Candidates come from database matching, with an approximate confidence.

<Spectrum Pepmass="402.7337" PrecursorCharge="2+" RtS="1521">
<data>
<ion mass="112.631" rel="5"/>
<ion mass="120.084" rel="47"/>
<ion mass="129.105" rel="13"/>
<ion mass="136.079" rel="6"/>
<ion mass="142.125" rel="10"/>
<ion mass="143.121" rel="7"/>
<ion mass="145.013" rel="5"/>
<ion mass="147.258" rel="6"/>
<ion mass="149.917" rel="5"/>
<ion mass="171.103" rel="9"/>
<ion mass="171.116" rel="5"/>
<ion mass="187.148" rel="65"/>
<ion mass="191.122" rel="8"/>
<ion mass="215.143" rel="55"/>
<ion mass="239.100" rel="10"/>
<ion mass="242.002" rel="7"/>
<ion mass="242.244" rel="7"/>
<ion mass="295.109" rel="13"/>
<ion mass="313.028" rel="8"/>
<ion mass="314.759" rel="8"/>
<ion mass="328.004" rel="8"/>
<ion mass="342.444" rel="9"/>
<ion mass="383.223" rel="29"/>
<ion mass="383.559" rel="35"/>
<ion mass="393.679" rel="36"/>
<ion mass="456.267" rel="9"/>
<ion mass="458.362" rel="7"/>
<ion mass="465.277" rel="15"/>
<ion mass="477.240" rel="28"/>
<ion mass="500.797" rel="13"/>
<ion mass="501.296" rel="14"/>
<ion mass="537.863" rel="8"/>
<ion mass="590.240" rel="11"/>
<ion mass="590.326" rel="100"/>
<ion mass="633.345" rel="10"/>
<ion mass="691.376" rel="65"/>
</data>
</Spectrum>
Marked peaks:
* 477.240 = y4
* 590.326 = y5 +L
* 691.376 = y6 +T
Call: ITLGWSK, probability 80% / LTLGWSK, probability 15%
Measured neutral mass: 803.453 Da

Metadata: Taxonomy: Homo sapiens. Fragmentation type: HCD.